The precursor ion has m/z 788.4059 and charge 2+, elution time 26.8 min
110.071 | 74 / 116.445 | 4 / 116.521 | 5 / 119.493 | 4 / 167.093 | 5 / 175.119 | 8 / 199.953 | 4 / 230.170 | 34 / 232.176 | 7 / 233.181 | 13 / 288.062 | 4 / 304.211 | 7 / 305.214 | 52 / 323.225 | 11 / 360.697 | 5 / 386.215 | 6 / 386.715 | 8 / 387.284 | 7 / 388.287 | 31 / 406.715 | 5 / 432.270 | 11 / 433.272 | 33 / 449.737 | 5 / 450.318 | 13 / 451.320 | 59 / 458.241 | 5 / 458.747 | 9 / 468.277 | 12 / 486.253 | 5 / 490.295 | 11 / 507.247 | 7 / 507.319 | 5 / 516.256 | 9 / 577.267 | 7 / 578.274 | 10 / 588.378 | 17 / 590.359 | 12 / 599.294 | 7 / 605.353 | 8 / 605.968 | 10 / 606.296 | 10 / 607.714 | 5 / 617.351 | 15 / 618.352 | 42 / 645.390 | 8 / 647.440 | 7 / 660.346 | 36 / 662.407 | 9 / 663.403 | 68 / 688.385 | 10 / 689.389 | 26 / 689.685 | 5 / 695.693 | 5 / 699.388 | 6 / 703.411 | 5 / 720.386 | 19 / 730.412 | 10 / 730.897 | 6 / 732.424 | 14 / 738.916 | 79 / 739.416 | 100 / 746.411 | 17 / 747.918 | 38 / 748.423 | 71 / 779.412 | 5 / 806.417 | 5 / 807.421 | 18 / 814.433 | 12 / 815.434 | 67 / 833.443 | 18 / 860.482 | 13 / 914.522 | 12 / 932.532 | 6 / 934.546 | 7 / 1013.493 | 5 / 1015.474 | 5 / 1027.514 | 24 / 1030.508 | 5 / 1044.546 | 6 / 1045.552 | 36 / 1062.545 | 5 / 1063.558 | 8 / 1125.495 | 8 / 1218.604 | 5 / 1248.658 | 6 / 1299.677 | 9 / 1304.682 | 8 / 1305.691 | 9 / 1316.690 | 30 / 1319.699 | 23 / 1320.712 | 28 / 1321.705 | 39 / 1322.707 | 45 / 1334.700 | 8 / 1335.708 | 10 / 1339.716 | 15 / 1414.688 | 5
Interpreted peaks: {"y1 +K(tmtpro)": 451.320, "y3 +PD": 663.403, "b1 +(tmtpro)-Q": 433.272, "b2 +G": 490.295, "b3 +Q": 618.352, "b4 +A": 689.389, "b5 +G": 746.411, "b8 +S(ph)PD": 1125.495, "y3-H2O": 645.390, "y4-H3PO4": 732.424, "y6-H3PO4": 860.482, "y8-H3PO4": 1045.552, "b6-H3PO4": 815.434, "b8-H3PO4": 1027.514, "a3": 590.359, "precursor-H3PO4++": 739.416, "whole tag": 305.214}
ID: (tmtpro)-QGQAGS(ph)PDK(tmtpro)
Assignment confidence: very strong
Monoisotopic mass: 1574.7951 Da
Mass error: +1.4 ppm
From protein: SRC kinase signaling inhibitor 1 (SRCIN1, Q9C0H9)

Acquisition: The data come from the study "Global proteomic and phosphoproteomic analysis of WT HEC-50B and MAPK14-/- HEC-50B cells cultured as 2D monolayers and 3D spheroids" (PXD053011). The sample originates from Homo sapiens. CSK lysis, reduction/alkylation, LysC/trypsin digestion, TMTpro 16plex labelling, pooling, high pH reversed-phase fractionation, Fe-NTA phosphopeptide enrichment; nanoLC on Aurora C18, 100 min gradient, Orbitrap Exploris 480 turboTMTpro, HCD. Sample conditions: strain: HEC-50B; material: cells; time: 12 days culture; extract: phosphopeptides (Fe-NTA enrichment); mixed conditions: wild type and MAPK14 knockout, 2D monolayer and 3D spheroid; fraction: 4. The peptides come from proteins digested with trypsin. These are HCD spectra acquired on Orbitrap Exploris 480.